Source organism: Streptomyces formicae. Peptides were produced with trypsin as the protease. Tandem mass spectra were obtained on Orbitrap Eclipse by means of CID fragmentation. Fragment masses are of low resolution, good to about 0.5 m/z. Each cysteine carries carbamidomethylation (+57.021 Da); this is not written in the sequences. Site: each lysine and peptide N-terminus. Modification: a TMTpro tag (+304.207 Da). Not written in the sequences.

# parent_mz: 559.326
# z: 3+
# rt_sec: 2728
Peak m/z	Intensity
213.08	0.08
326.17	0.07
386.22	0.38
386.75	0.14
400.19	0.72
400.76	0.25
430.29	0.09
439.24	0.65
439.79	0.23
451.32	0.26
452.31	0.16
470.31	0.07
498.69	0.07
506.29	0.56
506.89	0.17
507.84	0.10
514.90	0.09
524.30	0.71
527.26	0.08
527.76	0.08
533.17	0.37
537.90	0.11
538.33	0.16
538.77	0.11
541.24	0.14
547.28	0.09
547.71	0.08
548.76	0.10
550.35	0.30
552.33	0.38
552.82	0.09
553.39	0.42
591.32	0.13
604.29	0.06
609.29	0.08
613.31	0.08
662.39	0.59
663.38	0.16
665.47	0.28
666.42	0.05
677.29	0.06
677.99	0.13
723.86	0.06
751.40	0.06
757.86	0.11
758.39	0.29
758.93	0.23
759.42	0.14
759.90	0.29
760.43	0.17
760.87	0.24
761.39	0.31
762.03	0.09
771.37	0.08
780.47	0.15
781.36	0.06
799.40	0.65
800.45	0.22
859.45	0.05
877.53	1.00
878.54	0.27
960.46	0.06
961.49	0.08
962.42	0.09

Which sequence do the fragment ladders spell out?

The precursor ion (m/z 559.326, charge 3+) has a neutral mass of 1674.956 Da.

Series: y; read from: C-terminus; start: water plus a proton (19.018):
y1 451.32: +432.30 = K(+304.21)
y2 552.33: +101.01 = T
y3 665.47: +113.14 = L/I
y4 780.47: +115.00 = D
y5 877.53: +97.06 = P
Subtracting the last y ion from MH+: 798.43 = a gap of unknown composition

Stepping through the b ions from the N-terminus, beginning from a proton (1.007):
b ion 591.32: +590.31 = a gap of unknown composition
b ion 662.39: +71.07 = A
b ion 799.40: +137.01 = H

What the steps support is (590.31 Da)AHPDLTK; they leave the rest open. Leu and Ile weigh the same, so both are written L.

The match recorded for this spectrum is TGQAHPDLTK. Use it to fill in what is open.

Gap 590.31 -> [TMTpro]-TGQ (590.335)
The peptide's calculated mass is 1674.955 Da.

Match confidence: 99%
Peak identities: y(1) (451.32), y(2) (552.33), y(3) (665.47), y(4) (780.47), y(5) (877.53), y(5)^2 (439.24), b(3) (591.32), b(4) (662.39), b(5) (799.40), b(5)^2 (400.19), b(7)^2 (506.29), b(9)^2 (613.31), y(5)-H2O (859.45), y(5)-H2O^2 (430.29), y(6)-H2O^2 (498.69), b(9)-H2O^2 (604.29), parent-H2O^3 (553.39), b(4)+i (663.38), y(3)+i (666.42), y(4)+i (781.36), b(5)+i (800.45), y(5)+i (878.54)